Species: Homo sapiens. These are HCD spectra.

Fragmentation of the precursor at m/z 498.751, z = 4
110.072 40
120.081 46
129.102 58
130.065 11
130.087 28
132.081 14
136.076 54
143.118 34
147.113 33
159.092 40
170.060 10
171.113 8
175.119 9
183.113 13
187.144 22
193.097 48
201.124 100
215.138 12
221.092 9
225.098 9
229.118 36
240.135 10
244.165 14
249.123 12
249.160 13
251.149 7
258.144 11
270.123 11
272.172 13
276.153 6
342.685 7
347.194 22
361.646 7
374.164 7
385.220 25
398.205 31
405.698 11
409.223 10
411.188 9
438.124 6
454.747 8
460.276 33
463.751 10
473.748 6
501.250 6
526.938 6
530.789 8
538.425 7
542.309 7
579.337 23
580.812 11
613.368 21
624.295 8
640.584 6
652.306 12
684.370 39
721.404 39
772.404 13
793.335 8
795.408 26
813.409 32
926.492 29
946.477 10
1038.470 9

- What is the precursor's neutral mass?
  First m/z − 1.00728, then × 4: 1990.975 Da.

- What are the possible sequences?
    VEWDKDHGVLESHLAEK | 0.99

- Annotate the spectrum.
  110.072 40 immonium H
120.081 46 ?
129.102 58 y1-18
130.065 11 ?
130.087 28 y1-17
132.081 14 ?
136.076 54 ?
143.118 34 ?
147.113 33 y1
159.092 40 immonium W
170.060 10 ?
171.113 8 ?
175.119 9 ?
183.113 13 ?
187.144 22 ?
193.097 48 ?
201.124 100 a2
215.138 12 ?
221.092 9 ?
225.098 9 internal SH
229.118 36 b2
240.135 10 ?
244.165 14 ?
249.123 12 ?
249.160 13 ?
251.149 7 internal HL
258.144 11 y2-18
270.123 11 ?
272.172 13 ?
276.153 6 y2
342.685 7 y6^2+
347.194 22 y3
361.646 7 ?
374.164 7 ?
385.220 25 ?
398.205 31 y7-18^2+
405.698 11 ?
409.223 10 ?
411.188 9 ?
438.124 6 ?
454.747 8 y8-18^2+
460.276 33 y4
463.751 10 y8^2+
473.748 6 ?
501.250 6 ?
526.938 6 ?
530.789 8 ?
538.425 7 ?
542.309 7 ?
579.337 23 ?
580.812 11 ?
613.368 21 ?
624.295 8 ?
640.584 6 ?
652.306 12 ?
684.370 39 y6
721.404 39 ?
772.404 13 ?
793.335 8 ?
795.408 26 y7-18
813.409 32 y7
926.492 29 y8
946.477 10 ?
1038.470 9 ?